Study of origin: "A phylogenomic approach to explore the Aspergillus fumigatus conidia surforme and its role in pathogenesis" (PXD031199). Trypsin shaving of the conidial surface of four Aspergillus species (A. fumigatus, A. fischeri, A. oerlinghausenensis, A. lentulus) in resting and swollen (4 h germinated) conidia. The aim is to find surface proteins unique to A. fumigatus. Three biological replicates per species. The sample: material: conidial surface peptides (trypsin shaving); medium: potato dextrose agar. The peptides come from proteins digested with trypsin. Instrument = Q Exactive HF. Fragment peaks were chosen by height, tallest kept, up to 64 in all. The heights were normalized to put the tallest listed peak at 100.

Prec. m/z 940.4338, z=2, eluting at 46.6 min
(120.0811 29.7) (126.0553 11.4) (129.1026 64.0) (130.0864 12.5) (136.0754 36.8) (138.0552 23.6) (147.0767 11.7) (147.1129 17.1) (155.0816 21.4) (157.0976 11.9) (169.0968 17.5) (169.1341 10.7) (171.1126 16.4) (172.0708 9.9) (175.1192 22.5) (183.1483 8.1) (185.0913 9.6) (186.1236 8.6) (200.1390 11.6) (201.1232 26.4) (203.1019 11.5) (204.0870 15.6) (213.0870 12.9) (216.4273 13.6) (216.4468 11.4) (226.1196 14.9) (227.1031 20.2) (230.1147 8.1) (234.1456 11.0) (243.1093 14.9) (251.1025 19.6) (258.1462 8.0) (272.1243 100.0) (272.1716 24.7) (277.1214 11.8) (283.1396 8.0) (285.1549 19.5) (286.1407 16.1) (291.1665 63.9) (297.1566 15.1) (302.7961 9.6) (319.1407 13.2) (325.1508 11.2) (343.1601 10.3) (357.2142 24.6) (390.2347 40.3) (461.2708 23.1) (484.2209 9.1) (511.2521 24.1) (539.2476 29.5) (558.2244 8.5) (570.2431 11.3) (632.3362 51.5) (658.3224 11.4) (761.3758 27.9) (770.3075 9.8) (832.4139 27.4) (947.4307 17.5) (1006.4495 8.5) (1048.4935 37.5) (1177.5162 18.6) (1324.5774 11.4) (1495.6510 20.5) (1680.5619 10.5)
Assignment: VGDLGNFETDAEGNAVGSK
Chance of being right: 99%
Close rivals: none in contention
Modified residues: none; Formula: C78H122N22O32; Calculated mass: 1878.8595 Da; Intensity explained: 55%; Cleavages seen: 14 of 18; Measured neutral mass: 1878.853 Da
Peak assignments:
272.12 b3
129.10 a2
291.17 y3
632.34 y7
390.23 y4
1048.49 y11
120.08 immonium F
539.25 b6-NH3
761.38 y8
832.41 y9
461.27 y5
1495.65 y15
285.15 internal-LGN
1177.52 y12
947.43 y10
147.11 y1
171.11 internal-LG
286.14 internal-GDL
243.11 internal-GNA
319.14 internal-GNF
130.09 y1-NH3
157.10 b2
234.15 y2
343.16 internal-GDLG
172.07 internal-GN